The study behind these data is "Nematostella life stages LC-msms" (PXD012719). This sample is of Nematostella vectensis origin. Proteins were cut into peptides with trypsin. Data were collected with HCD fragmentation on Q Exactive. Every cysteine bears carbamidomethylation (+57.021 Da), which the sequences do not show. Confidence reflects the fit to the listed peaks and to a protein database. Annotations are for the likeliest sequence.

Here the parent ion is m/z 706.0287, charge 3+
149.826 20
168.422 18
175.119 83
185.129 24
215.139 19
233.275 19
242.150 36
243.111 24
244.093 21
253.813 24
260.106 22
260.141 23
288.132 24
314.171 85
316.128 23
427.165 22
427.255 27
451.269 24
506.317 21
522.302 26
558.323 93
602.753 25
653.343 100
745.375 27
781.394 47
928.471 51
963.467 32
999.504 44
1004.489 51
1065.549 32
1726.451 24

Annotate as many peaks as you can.
175.119: y1+, 185.129: int. LA, 242.150: int. QL, 260.106: int. MQ, 451.269: y3+, 522.302: y4+, 653.343: y5+, 781.394: y6+, 928.471: y7+, 999.504: y8+, 1004.489: b9+

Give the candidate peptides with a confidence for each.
{"KVSPDAFMQLAFQMAIYR": "99%"}

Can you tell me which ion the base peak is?
m/z 653.343 is y5+: the last 5 residues (MAIYR), charge 1+.

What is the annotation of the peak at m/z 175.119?
m/z 175.119 corresponds to y1+, i.e. the last residue (R), charge 1+.

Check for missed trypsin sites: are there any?
Cleavage was missed after K1, for a total of 1.

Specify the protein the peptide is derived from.
Choline/carnitine acyltransferase domain-containing protein (NEMVEDRAFT_v1g167183, A7S6T0), residues 472 to 489 (shared; other genes: 1).